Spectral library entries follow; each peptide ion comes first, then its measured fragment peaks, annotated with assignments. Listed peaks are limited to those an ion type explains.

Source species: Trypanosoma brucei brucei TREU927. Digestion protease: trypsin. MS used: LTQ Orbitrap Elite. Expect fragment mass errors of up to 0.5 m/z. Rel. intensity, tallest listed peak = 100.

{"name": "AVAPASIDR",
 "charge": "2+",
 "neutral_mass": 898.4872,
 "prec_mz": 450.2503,
 "masses": [143.12, 171.14, 175.13, 242.10, 329.78, 339.23, 365.28, 410.28, 441.50, 490.34, 497.28, 561.42, 658.35, 659.36, 725.39, 729.49, 730.46],
 "heights": [12, 26, 3, 29, 81, 1, 100, 2, 10, 4, 2, 3, 63, 12, 2, 31, 11],
 "annotation": ["a2+", "b2+", "y1+", "b3+", "y6++", "b4+", "y7++", "b5+", "precursor-H2O++", "y4+", "b6+", "y5+", "y6+", "y6+ isotope", "b8+", "y7+", "y7+ isotope"]}
ID confidence: confident